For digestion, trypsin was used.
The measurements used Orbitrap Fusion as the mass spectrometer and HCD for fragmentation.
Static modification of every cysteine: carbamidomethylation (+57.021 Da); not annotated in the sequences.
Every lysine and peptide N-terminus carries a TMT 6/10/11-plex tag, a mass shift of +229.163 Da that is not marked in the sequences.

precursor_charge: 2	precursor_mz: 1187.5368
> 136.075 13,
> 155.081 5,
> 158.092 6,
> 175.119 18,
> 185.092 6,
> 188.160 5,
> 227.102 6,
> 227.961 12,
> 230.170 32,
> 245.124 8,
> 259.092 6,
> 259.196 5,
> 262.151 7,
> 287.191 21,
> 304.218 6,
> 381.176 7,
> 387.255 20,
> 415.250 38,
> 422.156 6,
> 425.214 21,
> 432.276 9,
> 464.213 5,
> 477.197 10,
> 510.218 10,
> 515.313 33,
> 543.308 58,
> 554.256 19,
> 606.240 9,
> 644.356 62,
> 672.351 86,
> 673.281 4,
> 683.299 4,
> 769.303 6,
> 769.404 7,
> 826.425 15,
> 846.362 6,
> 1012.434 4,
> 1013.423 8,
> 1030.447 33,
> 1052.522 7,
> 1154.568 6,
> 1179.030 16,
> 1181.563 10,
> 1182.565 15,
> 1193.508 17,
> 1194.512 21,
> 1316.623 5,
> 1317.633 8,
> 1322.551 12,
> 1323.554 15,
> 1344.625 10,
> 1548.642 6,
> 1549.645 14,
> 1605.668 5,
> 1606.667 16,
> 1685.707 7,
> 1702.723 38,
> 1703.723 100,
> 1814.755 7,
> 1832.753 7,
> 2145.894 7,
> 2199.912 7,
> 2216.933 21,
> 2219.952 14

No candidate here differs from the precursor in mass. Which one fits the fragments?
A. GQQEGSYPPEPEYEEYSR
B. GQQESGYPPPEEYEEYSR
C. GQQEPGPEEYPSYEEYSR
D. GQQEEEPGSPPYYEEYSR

The answer is C, GQQEPGPEEYPSYEEYSR. Matched b and y ions: 12 for A, 12 for B, 21 for C and 12 for D.

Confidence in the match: 99%
Assignments:
136.075 Imm-Y
155.081 int. PG
158.092 y1-NH3
175.119 y1
185.092 int. PS
227.102 int. EP
230.170 cleaved tag
245.124 y2-NH3
259.092 int. EE
259.196 a1
262.151 y2
287.191 b1
381.176 int. EPGP
387.255 a2
415.250 b2
422.156 int. EEY
425.214 y3
477.197 int. EYPS
510.218 int. PGPEE
515.313 a3
543.308 b3
554.256 y4
606.240 int. PSYEE
644.356 a4
672.351 b4
673.281 int. PGPEEY
683.299 y5
769.303 int. PSYEEY
769.404 b5
826.425 b6
846.362 y6
1012.434 y8-H2O
1013.423 y8-NH3
1030.447 y8
1052.522 b8
1179.030 parent-NH3 2+
1181.563 b9
1193.508 y9
1194.512 y9 13C
1316.623 a10
1322.551 y10
1323.554 y10 13C
1344.625 b10
1548.642 y12
1605.668 y13
1685.707 y14-NH3
1702.723 y14